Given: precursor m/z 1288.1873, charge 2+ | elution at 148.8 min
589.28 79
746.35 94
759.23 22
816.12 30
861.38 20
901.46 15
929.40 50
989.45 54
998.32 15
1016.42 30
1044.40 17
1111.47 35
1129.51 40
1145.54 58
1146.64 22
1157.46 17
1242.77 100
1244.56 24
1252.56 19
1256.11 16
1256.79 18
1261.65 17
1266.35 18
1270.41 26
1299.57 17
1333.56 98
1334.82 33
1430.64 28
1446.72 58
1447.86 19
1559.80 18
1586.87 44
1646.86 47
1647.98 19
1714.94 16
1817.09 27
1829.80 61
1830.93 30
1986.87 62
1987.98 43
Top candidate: (tmt)-DEDGLGISIIGMGVGADAGLEK(tmt) (99%)
Modified residues: a TMT 6/10/11-plex tag on the N-terminus and a TMT 6/10/11-plex tag on K22; Chemical formula: C105[13C]8H189N25[15N]2O38S; Matched intensity: 86%; Bonds covered: 12 of 21; Protein: Neurabin-1 (Ppp1r9a, H3BJD6); Location: 511-532; Measured neutral mass: 2574.360 Da
Fragment matches:
746.35 → y5
861.38 → y6
989.45 → y8
1145.54 → y10
1333.56 → y12
1446.72 → y13
1559.80 → y14
1646.86 → y15
1817.09 → y17
1986.87 → y19
589.28 → b3
759.23 → b5
816.12 → b6
929.40 → b7
1016.42 → b8
1129.51 → b9
1242.77 → b10
1299.57 → b11
1430.64 → b12
1586.87 → b14
1714.94 → b16
1829.80 → b17
998.32 → b8-H2O
1111.47 → b9-H2O
901.46 → a7
1146.64 → y10 13C
1447.86 → y13 13C
1647.98 → y15 13C
1830.93 → b17 13C
1987.98 → y19 13C

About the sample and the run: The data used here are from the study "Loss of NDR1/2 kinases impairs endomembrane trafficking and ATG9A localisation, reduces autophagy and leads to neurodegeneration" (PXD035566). The sample was taken from Mus musculus. Conditions of this sample: strain: C57BL/6J background; material: hippocampus; time: postnatal day 20; extract: total proteome (phospho-enrichment flow-through), high-pH reversed-phase fraction; tmt mix: 5 control and 5 Ndr1/2 double knockout hippocampi; fraction: high-pH fraction 4. The protease here was trypsin. MS2 spectra: CID, acquired on Orbitrap Eclipse. Fragments were measured at unit resolution, so match them within 0.5 m/z.